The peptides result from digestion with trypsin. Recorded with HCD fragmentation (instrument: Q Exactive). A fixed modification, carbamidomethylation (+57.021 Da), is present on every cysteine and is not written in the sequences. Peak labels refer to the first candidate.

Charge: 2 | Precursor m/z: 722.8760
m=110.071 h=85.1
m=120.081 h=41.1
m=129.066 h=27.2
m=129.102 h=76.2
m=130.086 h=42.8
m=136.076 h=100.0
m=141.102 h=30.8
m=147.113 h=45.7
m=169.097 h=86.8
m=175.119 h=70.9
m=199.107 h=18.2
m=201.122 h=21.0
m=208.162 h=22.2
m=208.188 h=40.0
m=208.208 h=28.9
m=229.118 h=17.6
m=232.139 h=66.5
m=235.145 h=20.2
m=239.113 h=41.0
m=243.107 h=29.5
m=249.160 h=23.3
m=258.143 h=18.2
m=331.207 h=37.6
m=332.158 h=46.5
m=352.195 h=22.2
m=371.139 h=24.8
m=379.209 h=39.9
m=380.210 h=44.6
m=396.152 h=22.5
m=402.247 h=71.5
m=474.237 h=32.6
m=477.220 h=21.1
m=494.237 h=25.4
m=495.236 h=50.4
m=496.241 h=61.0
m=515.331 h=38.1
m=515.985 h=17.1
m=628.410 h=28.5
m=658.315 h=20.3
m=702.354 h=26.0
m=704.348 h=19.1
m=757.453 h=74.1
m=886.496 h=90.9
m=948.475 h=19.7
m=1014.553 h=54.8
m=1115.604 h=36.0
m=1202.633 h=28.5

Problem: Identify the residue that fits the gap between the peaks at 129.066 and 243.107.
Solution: The interval measures 114.041 and matches asparagine (N), residue mass 114.043.

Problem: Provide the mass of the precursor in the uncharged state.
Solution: It comes to 1443.737 Da, via (m/z − 1.00728) × 2.

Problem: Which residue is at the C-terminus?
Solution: Arginine, i.e. R.

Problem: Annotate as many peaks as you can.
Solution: 175.12 = y1 +R; 232.14 = y2 +G; 331.21 = y3 +V; 402.25 = y4 +A; 515.33 = y5 +L; 628.41 = y6 +L; 757.45 = y7 +E; 886.50 = y8 +E; 1014.55 = y9 +Q; 1115.60 = y10 +T; 1202.63 = y11 +S; 129.07 = b2 +AG; 243.11 = b3 +N

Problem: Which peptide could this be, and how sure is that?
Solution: AGNSTQEELLAVGR
ID confidence: 0.99

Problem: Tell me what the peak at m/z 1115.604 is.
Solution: The identity of the m/z 1115.604 peak is y10: the last 10 residues (TQEELLAVGR), charge 1+.